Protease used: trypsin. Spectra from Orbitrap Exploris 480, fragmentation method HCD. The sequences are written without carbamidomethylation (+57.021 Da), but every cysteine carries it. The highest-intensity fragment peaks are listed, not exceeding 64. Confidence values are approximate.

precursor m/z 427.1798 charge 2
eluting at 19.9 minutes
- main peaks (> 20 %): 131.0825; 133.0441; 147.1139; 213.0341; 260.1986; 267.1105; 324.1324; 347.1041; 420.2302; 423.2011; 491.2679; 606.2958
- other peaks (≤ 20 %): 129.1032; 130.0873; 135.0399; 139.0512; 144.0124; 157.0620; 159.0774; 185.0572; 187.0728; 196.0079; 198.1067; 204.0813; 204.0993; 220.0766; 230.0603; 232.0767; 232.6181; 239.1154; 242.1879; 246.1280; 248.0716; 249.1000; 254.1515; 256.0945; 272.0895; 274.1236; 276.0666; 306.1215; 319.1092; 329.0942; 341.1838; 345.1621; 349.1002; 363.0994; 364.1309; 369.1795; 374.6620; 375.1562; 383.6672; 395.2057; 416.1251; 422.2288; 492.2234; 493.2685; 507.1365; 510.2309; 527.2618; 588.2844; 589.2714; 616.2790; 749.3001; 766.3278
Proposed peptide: SCDACLK - secure, 99%
Modified residues: only the fixed ones | Theoretical neutral mass: 852.3470 Da | Intensity explained: 65% | Bond coverage: 6 of 6 | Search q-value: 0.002 | Measured neutral mass: 852.345 Da | Termini: one end was not made by the enzyme | Residues the ladder does not order: none
Marked peaks:
| m/z | ion |
|---|---|
| 606.2958 | y5 |
| 133.0441 | imm C(cam) |
| 347.1041 | CDA internal |
| 491.2679 | y4 |
| 147.1139 | y1 |
| 260.1986 | y2 |
| 420.2302 | y3 |
| 130.0873 | y1-NH3 |
| 129.1032 | y1-H2O |
| 766.3278 | y6 |
| 248.0716 | b2 |
| 220.0766 | a2 |
| 232.0767 | AC internal |
| 246.1280 | CL-CO internal |
| 383.6672 | y6²⁺ |
| 276.0666 | CD internal |
| 187.0728 | DA internal |
| 363.0994 | b3 |
| 242.1879 | y2-H2O |
| 230.0603 | b2-H2O |
| 374.6620 | y6-H2O²⁺ |
| 274.1236 | CL internal |
| 416.1251 | b4-H2O |
| 749.3001 | y6-NH3 |
| 507.1365 | CDAC internal |
| 159.0774 | DA-CO internal |
| 589.2714 | y5-NH3 |
| 588.2844 | y5-H2O |
| 375.1562 | y6-NH3²⁺ |
| 204.0813 | AC-CO internal |
| 345.1621 | ACL internal |